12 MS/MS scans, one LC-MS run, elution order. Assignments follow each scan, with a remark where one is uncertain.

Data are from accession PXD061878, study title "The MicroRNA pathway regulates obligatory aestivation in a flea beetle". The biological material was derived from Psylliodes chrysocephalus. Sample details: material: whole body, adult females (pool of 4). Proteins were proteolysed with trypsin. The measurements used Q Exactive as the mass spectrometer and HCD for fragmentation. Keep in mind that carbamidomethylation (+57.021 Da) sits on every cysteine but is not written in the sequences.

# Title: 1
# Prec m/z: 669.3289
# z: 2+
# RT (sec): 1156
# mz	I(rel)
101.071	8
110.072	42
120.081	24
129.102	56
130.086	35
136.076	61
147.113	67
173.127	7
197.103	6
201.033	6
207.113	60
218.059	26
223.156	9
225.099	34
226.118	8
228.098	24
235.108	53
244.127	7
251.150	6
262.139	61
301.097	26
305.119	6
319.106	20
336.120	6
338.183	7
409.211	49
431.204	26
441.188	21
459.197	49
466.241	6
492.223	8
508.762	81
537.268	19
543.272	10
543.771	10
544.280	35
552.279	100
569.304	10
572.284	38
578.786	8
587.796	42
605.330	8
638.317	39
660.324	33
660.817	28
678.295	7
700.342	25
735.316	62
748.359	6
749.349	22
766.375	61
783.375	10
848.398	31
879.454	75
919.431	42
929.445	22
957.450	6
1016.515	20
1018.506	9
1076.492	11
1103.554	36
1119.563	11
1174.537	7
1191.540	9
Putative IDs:
1. YASHIQTQFDK - 0.99
Mass error: +1.6 ppm
Bond coverage: 10 of 10
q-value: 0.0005
From protein: Uncharacterized protein (PSYICH_LOCUS665, A0A9P0CKB1)
Residues: 33-43
Taxon: Psylliodes chrysocephalus
Residues the ladder does not order: none
Annotation:
147.113 → y1
262.139 → y2
409.211 → y3
537.268 → y4
638.317 → y5
766.375 → y6
879.454 → y7
1016.515 → y8
508.762 → y8++
1103.554 → y9
552.279 → y9++
587.796 → y10++
235.108 → b2
459.197 → b4
572.284 → b5
700.342 → b6
929.445 → b8
1191.540 → b10
129.102 → y1-H2O
130.086 → y1-NH3
244.127 → y2-H2O
748.359 → y6-H2O
749.349 → y6-NH3
543.272 → y9-H2O++
543.771 → y9-NH3++
578.786 → y10-H2O++
441.188 → b4-H2O
783.375 → b7-H2O
207.113 → a2
431.204 → a4
660.324 → precursor-H2O++
660.817 → precursor-NH3++
197.103 → SH-CO internal
223.156 → HI-CO internal
225.099 → SH internal
251.150 → HI internal
338.183 → SHI internal
466.241 → SHIQ internal
101.071 → Imm-Q
110.072 → Imm-H
120.081 → Imm-F
136.076 → Imm-Y

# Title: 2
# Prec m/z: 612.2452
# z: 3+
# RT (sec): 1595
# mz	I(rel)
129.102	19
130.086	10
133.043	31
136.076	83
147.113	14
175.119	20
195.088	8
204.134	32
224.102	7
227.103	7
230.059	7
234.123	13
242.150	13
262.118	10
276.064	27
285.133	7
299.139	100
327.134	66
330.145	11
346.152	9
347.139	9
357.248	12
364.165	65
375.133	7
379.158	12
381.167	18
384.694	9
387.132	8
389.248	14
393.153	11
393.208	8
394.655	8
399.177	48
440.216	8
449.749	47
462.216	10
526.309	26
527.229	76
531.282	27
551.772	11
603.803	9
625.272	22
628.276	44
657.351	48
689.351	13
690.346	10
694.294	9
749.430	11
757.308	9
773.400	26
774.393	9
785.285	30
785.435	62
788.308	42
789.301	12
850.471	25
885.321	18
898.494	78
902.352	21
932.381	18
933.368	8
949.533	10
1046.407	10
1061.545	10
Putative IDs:
1. NFHPECFNCTYCGK isolated at M+1 - 0.99
Bond coverage: 11 of 13
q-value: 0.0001
From protein: PDZ and LIM domain protein Zasp (PSYICH_LOCUS8488, A0A9P0CZ39)
Residues: 1450-1463
Taxon: Psylliodes chrysocephalus
Residues the ladder does not order: N1-F2, P4-E5
Annotation:
147.113 → y1
204.134 → y2
364.165 → y3
527.229 → y4
628.276 → y5
788.308 → y6
394.655 → y6++
902.352 → y7
262.118 → b2
399.177 → b3
625.272 → b5
393.153 → b6++
932.381 → b7
1046.407 → b8
129.102 → y1-H2O
130.086 → y1-NH3
346.152 → y3-H2O
347.139 → y3-NH3
885.321 → y7-NH3
381.167 → b3-H2O
234.123 → a2
387.132 → PEC internal
133.043 → Imm-C(cam)
136.076 → Imm-Y

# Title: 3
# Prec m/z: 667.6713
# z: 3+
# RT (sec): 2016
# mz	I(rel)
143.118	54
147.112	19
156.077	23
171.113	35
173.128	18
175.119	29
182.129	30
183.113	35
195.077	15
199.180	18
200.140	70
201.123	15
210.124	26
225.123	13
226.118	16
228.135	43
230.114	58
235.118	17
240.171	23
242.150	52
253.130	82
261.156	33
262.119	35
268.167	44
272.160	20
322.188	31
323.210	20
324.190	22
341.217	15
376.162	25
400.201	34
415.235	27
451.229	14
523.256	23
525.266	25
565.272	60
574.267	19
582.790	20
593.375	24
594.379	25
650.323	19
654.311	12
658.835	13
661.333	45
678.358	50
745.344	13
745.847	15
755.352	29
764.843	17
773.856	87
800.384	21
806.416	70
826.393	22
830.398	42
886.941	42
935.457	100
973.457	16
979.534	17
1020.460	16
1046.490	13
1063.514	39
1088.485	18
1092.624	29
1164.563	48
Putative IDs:
1. QVIIGTGDKDFATETYNK isolated at M+1 - 0.99
Bond coverage: 12 of 17
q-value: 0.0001
From protein: Uncharacterized protein (PSYICH_LOCUS7376, A0A9P0GDR3)
Residues: 196-213
Taxon: Psylliodes chrysocephalus
Residues the ladder does not order: Q1-V2, T6-K9, T15-Y16
Annotation:
147.112 → y1
261.156 → y2
525.266 → y4
654.311 → y5
755.352 → y6
826.393 → y7
973.457 → y8
1088.485 → y9
745.344 → y13++
773.856 → y14++
830.398 → y15++
886.941 → y16++
228.135 → b2
341.217 → b3
764.843 → y14-H2O++
210.124 → b2-H2O
323.210 → b3-H2O
324.190 → b3-NH3
200.140 → a2
661.333 → precursor-H2O+++
272.160 → IGT internal
745.847 → y13++ 13C

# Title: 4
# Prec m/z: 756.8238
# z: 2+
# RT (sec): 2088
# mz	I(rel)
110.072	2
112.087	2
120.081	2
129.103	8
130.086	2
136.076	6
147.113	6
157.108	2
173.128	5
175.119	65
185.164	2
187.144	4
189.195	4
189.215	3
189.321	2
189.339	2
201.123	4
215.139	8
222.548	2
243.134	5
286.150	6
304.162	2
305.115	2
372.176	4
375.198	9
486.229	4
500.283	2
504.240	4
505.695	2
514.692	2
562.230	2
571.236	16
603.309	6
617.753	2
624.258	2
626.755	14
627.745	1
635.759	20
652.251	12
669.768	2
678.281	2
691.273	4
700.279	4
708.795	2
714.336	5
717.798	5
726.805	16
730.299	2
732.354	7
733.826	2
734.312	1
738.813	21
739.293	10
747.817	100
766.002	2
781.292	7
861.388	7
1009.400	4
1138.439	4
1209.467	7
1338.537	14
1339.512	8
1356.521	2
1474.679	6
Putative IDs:
1. IEELEEEVEAER and a calcium ion in place of two protons (+37.947 Da), position not fixed by the fragments - 0.90
From protein: Myosin heavy chain, muscle (PSYICH_LOCUS1747, A0A9P0CBR1)
Residues: 1112-1123
Taxon: Psylliodes chrysocephalus
Annotation:
175.119 → y1
304.162 → y2
375.198 → y3
504.240 → y4
603.309 → y5
732.354 → y6
861.388 → y7
514.692 → y8++
571.236 → y9++
635.759 → y10++
700.279 → y11++
243.134 → b2
372.176 → b3
652.251 → b5
781.292 → b6
1009.400 → b8
1138.439 → b9
1209.467 → b10
1338.537 → b11
157.108 → y1-H2O
286.150 → y2-H2O
486.229 → y4-H2O
714.336 → y6-H2O
505.695 → y8-H2O++
562.230 → y9-H2O++
626.755 → y10-H2O++
691.273 → y11-H2O++
215.139 → a2
624.258 → a5
747.817 → precursor-H2O++
112.087 → Imm-R-NH3

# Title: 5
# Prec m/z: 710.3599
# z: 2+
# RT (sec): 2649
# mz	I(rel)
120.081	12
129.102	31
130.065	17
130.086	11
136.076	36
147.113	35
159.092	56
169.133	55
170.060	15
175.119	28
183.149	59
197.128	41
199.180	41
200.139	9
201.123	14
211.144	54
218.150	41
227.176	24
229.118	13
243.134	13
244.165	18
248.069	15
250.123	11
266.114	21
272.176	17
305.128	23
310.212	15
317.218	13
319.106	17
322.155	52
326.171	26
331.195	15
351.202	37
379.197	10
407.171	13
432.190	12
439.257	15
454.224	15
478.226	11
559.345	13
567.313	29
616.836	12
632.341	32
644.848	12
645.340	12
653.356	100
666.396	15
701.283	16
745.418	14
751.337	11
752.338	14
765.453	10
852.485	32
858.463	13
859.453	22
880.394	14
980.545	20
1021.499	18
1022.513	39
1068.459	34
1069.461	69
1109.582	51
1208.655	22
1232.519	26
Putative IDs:
1. EGPIYNVQWSPK isolated at M+2 - 0.85
Bond coverage: 7 of 11
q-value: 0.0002
From protein: Eukaryotic translation initiation factor 2A (PSYICH_LOCUS9688, A0A9P0CVC7)
Residues: 269-280
Taxon: Psylliodes chrysocephalus
Residues the ladder does not order: G2-I4, N6-V7, Q8-W9
Annotation:
147.113 → y1
244.165 → y2
331.195 → y3
645.340 → y5
858.463 → y7
1021.499 → y8
644.848 → y11++
129.102 → y1-H2O
130.086 → y1-NH3
266.114 → b3-H2O
379.197 → b4-H2O
136.076 → Imm-Y
159.092 → Imm-W

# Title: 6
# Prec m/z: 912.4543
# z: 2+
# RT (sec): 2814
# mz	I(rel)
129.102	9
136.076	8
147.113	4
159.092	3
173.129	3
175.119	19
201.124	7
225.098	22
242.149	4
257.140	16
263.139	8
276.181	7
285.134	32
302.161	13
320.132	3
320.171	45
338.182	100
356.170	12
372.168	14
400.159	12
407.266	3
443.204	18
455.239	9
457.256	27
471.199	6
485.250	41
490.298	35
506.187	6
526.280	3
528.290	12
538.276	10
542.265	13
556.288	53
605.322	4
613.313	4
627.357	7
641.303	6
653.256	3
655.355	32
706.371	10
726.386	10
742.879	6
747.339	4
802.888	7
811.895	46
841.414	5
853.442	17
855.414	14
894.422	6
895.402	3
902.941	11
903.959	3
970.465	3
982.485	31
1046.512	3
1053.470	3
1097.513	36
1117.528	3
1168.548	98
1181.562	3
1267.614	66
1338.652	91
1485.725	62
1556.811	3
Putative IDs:
1. ISHFAVADEFTDTTLR isolated at M+1 - 0.99
Bond coverage: 13 of 15
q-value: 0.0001
From protein: Ig-like domain-containing protein (PSYICH_LOCUS9488, A0A9P0GG05)
Residues: 273-288
Taxon: Psylliodes chrysocephalus
Residues the ladder does not order: T13-L15
Annotation:
175.119 → y1
490.298 → y4
605.322 → y5
706.371 → y6
853.442 → y7
982.485 → y8
1097.513 → y9
1168.548 → y10
1267.614 → y11
1338.652 → y12
1485.725 → y13
811.895 → y14++
855.414 → y15++
201.124 → b2
338.182 → b3
485.250 → b4
556.288 → b5
655.355 → b6
726.386 → b7
841.414 → b8
970.465 → b9
1117.528 → b10
802.888 → y14-H2O++
320.171 → b3-H2O
538.276 → b5-H2O
173.129 → a2
457.256 → a4
528.290 → a5
627.357 → a6
902.941 → precursor-H2O++
225.098 → SH internal
242.149 → AVA internal
257.140 → HF-CO internal
285.134 → HF internal
356.170 → HFA internal
372.168 → SHF internal
443.204 → SHFA internal
455.239 → HFAV internal

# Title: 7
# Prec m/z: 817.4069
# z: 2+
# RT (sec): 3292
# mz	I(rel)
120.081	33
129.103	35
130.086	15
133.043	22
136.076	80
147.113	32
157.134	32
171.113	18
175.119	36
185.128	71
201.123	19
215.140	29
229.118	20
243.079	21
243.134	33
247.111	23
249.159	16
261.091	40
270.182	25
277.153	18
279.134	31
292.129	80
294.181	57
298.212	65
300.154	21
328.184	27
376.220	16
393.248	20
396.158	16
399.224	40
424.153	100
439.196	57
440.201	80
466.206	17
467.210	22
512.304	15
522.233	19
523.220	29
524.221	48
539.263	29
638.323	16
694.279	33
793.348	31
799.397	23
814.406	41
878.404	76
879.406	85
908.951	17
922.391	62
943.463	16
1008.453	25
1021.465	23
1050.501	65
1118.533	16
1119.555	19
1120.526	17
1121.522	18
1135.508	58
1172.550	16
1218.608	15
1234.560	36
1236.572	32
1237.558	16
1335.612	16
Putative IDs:
1. VGIEVNVEVGDEMSR isolated at M+1 - 0.90
Bond coverage: 9 of 14
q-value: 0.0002
From protein: Obscurin (PSYICH_LOCUS8494, A0A9P0GFX6)
Residues: 433-447
Taxon: Psylliodes chrysocephalus
Residues the ladder does not order: V1-I3, G10-D11, E12-S14
Annotation:
175.119 → y1
522.233 → y4
694.279 → y6
793.348 → y7
922.391 → y8
1021.465 → y9
1135.508 → y10
1234.560 → y11
270.182 → b3
399.224 → b4
129.103 → a2

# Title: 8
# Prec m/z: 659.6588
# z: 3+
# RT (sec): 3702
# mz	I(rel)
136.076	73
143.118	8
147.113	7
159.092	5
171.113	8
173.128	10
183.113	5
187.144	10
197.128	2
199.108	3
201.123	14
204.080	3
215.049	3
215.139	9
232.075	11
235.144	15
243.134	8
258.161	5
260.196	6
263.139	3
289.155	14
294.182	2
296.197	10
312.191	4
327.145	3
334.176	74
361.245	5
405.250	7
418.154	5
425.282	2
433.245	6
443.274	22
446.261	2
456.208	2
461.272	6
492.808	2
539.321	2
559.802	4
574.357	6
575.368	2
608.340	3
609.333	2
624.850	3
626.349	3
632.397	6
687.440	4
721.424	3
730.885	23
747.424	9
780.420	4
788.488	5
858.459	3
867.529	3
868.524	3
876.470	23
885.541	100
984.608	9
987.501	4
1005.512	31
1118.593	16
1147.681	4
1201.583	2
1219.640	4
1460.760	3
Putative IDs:
1. ACWVPDDKEGFLLGEIK - 0.35
2. SPSPMWAPGQNTYADILK isolated at M+1 - 0.30
Another sequence also explains some of the peaks.
Annotation, assuming the first:
147.113 → y1
260.196 → y2
446.261 → y4
624.850 → y11++
1460.760 → y13
730.885 → y13++
780.420 → y14++
232.075 → b2
418.154 → b3
204.080 → a2
159.092 → Imm-W

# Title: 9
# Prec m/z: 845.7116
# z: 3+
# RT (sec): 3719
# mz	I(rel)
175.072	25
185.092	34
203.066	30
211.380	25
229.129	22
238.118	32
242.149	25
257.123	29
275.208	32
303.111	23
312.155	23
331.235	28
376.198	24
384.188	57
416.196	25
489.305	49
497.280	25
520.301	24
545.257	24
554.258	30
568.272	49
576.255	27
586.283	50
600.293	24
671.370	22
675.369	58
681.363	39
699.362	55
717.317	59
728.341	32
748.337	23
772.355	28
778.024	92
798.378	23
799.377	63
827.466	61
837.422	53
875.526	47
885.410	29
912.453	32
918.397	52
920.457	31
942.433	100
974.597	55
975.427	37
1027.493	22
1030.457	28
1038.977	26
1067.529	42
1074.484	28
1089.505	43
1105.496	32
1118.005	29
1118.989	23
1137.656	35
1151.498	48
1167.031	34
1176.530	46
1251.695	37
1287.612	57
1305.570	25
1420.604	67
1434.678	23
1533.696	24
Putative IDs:
1. SDPSAQLCAAIDESFGSYDNMKK isolated at M+1 - 0.99
Bond coverage: 15 of 22
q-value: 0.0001
From protein: Superoxide dismutase (PSYICH_LOCUS7452, A0A9P0CQ10)
Residues: 105-127
Taxon: Psylliodes chrysocephalus
Residues the ladder does not order: S1-D2, Q6-L7, C8-A10, Y18-D19, N20-M21
Annotation:
275.208 → y2
520.301 → y4
798.378 → y6
885.410 → y7
942.433 → y8
1089.505 → y9
545.257 → y9++
1176.530 → y10
1305.570 → y11
1420.604 → y12
1533.696 → y13
918.397 → y16++
1038.977 → y18++
1074.484 → y19++
1118.005 → y20++
778.024 → y21+++
203.066 → b2
1030.457 → y18-NH3++
175.072 → a2
303.111 → CAA internal
384.188 → PSAQ internal
416.196 → LCAA internal
799.377 → y6 13C

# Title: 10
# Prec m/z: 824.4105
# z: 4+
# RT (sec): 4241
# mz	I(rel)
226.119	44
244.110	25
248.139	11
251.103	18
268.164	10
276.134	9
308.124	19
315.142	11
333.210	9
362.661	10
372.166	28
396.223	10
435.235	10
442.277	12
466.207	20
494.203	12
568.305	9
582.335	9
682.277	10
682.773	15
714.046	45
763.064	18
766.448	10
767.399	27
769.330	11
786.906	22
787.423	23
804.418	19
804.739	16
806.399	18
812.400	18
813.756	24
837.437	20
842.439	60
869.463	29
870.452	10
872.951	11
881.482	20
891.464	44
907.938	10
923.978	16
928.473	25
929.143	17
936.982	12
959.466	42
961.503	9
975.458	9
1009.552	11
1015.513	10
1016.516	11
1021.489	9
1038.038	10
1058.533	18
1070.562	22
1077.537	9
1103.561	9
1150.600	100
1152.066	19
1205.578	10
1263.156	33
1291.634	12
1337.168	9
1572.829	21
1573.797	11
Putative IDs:
1. SYGWQFPQPENISHNWEALKDAIQGHIK isolated at M+1 - 0.90
Bond coverage: 10 of 27
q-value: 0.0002
From protein: thioredoxin-disulfide reductase (NADPH) (PSYICH_LOCUS8574, A0A9P0GGZ1)
Residues: 130-157
Taxon: Psylliodes chrysocephalus
Residues the ladder does not order: S1-Y2, P7-Q8, P9-I12, S13-K20, A22-I23, Q24-K28
Annotation:
582.335 → y5
766.448 → y7
881.482 → y8
923.978 → y16++
1150.600 → y20++
767.399 → y20+++
1263.156 → y22++
842.439 → y22+++
891.464 → y23+++
251.103 → b2
308.124 → b3
494.203 → b4
769.330 → b6
466.207 → a4
372.166 → GWQ internal

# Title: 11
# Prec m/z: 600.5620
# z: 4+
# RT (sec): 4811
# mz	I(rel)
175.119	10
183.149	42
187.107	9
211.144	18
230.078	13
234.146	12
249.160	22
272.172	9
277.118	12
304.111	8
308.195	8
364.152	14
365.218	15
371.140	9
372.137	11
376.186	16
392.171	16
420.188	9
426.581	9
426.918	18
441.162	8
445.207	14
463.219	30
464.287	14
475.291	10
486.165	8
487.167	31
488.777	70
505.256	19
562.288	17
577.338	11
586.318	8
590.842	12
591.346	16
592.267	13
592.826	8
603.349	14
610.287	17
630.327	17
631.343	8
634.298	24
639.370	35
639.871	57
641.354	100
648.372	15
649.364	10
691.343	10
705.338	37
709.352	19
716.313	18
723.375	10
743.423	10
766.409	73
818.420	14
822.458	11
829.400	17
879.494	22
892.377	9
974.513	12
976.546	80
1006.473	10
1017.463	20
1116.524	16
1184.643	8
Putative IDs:
1. AHGWTYLMGVPPIGVLAELCGR isolated at M+2 - 0.99
Bond coverage: 12 of 21
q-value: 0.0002
From protein: Pyruvate dehydrogenase E1 component subunit alpha (PSYICH_LOCUS2013, A0A9P0CGI7)
Residues: 119-140
Taxon: Psylliodes chrysocephalus
Residues the ladder does not order: A1-Y6, M8-G9, P12-I13, G14-V15, C20-G21
Annotation:
175.119 → y1
392.171 → y3
505.256 → y4
634.298 → y5
705.338 → y6
818.420 → y7
974.513 → y9
1184.643 → y11
592.826 → y11++
641.354 → y12++
716.313 → b6
829.400 → b7
1017.463 → b9
1116.524 → b10
308.195 → PPI internal
365.218 → PPIG internal
464.287 → PPIGV internal

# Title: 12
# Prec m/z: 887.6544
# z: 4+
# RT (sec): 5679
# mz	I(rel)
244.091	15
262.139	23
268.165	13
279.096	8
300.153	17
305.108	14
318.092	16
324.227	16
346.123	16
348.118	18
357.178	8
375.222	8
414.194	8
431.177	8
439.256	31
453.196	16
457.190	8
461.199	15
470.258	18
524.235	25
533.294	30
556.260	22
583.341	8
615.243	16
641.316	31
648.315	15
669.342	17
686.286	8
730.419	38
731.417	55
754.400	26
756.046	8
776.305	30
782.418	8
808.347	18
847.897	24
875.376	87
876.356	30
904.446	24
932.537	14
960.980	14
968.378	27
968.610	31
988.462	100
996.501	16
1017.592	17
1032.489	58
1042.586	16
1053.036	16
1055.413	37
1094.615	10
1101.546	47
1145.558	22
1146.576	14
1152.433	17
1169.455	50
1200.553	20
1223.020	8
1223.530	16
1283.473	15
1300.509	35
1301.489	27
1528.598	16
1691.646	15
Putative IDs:
1. FGDPETEVILPLLDSDLYDIMNSCCDGTLDK isolated at M+2 - 0.99
Bond coverage: 15 of 30
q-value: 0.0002
From protein: Trifunctional purine biosynthetic protein adenosine-3 (PSYICH_LOCUS6474, A0A9P0CQ12)
Residues: 293-323
Taxon: Psylliodes chrysocephalus
Residues the ladder does not order: F1-E7, P11-L17, D19-I20, G27-T28, D30-K31
Annotation:
262.139 → y2
375.222 → y3
533.294 → y5
648.315 → y6
808.347 → y7
968.378 → y8
1055.413 → y9
1169.455 → y10
1300.509 → y11
1528.598 → y13
1691.646 → y14
1223.020 → y21++
776.305 → b7
875.376 → b8
988.462 → b9
1101.546 → b10
1152.433 → y10-NH3
1283.473 → y11-NH3
318.092 → DSD internal
324.227 → ILP internal
431.177 → LDSD internal
439.256 → PLLD internal
457.190 → PETE internal
556.260 → PETEV internal
641.316 → PLLDSD internal
669.342 → PETEVI internal
1223.530 → y21++ 13C